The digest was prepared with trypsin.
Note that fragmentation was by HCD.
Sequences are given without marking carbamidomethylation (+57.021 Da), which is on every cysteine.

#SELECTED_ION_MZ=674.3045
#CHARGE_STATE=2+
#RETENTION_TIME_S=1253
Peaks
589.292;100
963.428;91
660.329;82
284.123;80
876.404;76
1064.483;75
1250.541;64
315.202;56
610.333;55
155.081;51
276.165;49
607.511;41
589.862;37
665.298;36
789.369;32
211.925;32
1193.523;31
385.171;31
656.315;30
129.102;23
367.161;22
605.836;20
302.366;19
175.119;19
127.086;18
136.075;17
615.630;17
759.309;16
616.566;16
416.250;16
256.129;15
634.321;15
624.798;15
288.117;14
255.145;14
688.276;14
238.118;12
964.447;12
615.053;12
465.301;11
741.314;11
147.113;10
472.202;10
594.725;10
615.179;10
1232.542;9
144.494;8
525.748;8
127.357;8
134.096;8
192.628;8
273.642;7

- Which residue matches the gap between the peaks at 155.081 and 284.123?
  Spacing 129.042 -> glutamate (E), residue mass 129.043.

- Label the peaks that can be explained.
  127.09,a2
155.08,b2
175.12,y1
256.13,a3
276.17,y2
284.12,b3
288.12,int. GET
367.16,b4-18
385.17,b4
472.20,b5
589.29,y5
660.33,y6
665.30,precursor-18^2+
688.28,b7
759.31,b8
789.37,y7
876.40,y8
963.43,y9
964.45,y9 M+1
1064.48,y10
1193.52,y11
1232.54,y12-18
1250.54,y12

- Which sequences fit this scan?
  PGETSSEAPSETR
Estimated confidence: very high

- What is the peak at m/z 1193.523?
  The peak at m/z 1193.523 belongs to y11, i.e. the last 11 residues (ETSSEAPSETR), charge 1+.

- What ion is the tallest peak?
  Peak at m/z 589.292, assigned y5: the last 5 residues (PSETR), charge 1+.

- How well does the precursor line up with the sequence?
  The computed m/z is 674.3048; the error is therefore -0.4 ppm.